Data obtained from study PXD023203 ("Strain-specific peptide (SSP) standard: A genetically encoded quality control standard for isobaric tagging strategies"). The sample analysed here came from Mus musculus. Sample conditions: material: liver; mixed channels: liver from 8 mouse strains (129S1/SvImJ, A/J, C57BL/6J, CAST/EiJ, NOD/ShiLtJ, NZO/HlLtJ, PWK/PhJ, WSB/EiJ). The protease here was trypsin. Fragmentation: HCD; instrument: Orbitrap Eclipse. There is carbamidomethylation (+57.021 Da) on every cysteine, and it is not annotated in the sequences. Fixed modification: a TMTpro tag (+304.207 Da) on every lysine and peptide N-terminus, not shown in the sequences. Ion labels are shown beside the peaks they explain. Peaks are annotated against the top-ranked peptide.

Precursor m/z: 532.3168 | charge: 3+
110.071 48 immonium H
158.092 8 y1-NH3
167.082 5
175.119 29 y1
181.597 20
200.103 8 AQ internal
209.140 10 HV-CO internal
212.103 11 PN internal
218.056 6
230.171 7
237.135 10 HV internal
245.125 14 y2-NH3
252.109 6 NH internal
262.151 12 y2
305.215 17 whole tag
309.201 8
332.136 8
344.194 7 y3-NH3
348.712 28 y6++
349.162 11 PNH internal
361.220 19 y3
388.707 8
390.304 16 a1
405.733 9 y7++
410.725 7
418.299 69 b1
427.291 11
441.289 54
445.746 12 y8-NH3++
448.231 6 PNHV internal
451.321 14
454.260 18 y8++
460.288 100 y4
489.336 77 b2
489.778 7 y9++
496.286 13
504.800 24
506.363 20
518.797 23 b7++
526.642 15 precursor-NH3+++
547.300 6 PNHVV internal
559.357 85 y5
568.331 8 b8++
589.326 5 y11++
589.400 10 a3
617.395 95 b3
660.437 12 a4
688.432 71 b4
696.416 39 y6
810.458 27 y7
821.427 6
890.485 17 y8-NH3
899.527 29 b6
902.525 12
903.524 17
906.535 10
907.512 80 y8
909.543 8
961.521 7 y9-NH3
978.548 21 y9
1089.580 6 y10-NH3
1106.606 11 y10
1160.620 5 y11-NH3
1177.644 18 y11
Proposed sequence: LAQAPNHVVVSR
Assignment confidence: confident, 99%
Modified residues: only the fixed ones; Calculated mass: 1593.9276 Da; Mass error: +0.6 ppm; Share of listed intensity explained: 82%; Backbone bonds with an ion: 11 of 11; Order not shown by the fragments: none